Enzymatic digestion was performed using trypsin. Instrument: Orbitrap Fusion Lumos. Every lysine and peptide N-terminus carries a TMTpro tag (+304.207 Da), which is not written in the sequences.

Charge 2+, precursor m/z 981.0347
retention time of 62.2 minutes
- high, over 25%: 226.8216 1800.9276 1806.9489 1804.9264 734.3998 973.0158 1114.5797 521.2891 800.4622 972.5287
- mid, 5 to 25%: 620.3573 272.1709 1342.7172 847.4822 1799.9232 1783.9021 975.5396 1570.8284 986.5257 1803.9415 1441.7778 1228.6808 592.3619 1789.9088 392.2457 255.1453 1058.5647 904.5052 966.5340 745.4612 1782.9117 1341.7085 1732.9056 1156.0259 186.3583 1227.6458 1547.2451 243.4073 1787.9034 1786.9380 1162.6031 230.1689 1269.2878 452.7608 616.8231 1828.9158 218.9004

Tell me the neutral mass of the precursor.
Neutral mass: 1960.055 Da; formula: (m/z − 1.00728) × 2.

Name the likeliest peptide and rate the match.
1. SEVNLGAGEAGSVTIPR (firm, 99%)

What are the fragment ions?
272.17  y_2
800.46  y_8
986.53  y_10
1114.58  y_12
1341.71  y_14
392.25  b_1
521.29  b_2
620.36  b_3
734.40  b_4
847.48  b_5
904.51  b_6
975.54  b_7
1786.94  b_16
255.15  y_2-NH3
592.36  a_3
972.53  prec-NH3++